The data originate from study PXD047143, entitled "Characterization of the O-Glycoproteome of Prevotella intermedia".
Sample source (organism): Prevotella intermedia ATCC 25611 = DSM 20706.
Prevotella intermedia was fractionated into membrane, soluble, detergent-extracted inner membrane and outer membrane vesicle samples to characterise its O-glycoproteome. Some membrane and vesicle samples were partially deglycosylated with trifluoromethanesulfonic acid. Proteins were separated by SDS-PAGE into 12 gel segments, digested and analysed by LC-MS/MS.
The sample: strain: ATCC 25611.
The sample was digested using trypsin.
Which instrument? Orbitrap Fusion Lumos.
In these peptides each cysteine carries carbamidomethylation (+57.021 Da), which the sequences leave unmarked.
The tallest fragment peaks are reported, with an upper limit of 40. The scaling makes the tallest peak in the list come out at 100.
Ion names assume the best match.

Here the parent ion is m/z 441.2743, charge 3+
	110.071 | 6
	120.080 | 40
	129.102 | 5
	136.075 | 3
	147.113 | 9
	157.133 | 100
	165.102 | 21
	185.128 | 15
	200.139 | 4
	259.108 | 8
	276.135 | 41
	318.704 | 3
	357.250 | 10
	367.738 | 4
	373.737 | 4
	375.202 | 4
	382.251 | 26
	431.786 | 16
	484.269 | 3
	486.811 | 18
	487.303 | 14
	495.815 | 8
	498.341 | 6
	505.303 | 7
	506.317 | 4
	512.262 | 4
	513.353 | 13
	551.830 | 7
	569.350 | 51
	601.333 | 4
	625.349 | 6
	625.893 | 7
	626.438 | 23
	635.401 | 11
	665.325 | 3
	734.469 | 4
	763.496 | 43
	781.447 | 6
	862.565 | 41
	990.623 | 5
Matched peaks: {"147.113": "y1", "357.250": "y3", "513.353": "y4", "626.438": "y5", "763.496": "y6", "382.251": "y6^2+", "862.565": "y7", "431.786": "y7^2+", "990.623": "y8", "495.815": "y8^2+", "569.350": "y9^2+", "625.893": "y10^2+", "185.128": "b2", "129.102": "y1-18", "373.737": "y6-17^2+", "487.303": "y8-17^2+", "157.133": "a2", "276.135": "internal FQ", "375.202": "internal FQV", "506.317": "internal VHLR", "512.262": "internal FQVH", "110.071": "imm(H)", "120.080": "imm(F)"}
Proposed peptide: AIFQVHLRPLK - 99%
PTMs: none
Bonds covered: 9 of 10
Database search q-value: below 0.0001
Protein match: ATP-dependent zinc metalloprotease FtsH (ftsH, A0A2G9IGA4)
Organism: Prevotella intermedia
Order not fixed by the main ion series: P9-L10